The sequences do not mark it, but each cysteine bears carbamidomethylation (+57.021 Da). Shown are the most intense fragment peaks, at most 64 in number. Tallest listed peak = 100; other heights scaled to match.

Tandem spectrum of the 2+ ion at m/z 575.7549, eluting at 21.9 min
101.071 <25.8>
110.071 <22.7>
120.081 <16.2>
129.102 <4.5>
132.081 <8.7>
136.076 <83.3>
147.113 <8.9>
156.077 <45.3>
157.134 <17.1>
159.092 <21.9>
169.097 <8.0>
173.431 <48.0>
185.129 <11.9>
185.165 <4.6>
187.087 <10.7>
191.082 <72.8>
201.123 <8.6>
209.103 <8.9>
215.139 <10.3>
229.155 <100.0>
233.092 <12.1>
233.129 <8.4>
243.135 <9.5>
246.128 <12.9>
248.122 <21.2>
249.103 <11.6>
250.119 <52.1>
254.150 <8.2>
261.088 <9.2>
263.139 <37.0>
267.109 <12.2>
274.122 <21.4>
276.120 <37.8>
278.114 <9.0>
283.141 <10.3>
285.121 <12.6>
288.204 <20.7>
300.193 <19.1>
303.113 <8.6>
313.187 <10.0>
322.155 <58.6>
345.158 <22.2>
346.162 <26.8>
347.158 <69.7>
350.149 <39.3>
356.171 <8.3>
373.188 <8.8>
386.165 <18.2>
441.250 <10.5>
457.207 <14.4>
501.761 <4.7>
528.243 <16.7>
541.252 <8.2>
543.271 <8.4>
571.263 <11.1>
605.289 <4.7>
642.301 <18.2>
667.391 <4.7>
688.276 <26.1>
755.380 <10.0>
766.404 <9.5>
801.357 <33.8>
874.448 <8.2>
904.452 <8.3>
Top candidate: YWLCAATEH
Assignment confidence: almost certain
Elemental formula: C52H71N13O15S; Mass error: +3.4 ppm; Share of listed intensity explained: 33%; Cleavages seen: 7 of 8; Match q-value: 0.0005; Source protein: Small ribosomal subunit protein RACK1z (RACK1A, O24456); Precursor neutral mass: 1149.495 Da; Peptide ends: one end was not made by the enzyme; Residues whose order the peaks leave open: Y1-W2
Explained peaks:
imm(H)	110.071
imm(Y)	136.076
y1	156.077
imm(W)	159.092
y2-H2O	267.109
y2	285.121
int CAA	303.113
a2	322.155
int LCA	345.158
b2	350.149
y3	386.165
y4	457.207
y5	528.243
y6	688.276
y7	801.357

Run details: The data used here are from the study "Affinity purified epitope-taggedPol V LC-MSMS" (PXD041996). This one is from Arabidopsis thaliana. Sample conditions: strain: T87 cell line; material: cultured cells; genotype: stably expressing 3xFLAG-10xHis-NRPE1 and GFP; extract: anti-FLAG affinity purified Pol V complex; medium: JPL3 medium. Digestion was done with trypsin. The instrument in this experiment was Q Exactive; ions were fragmented by HCD.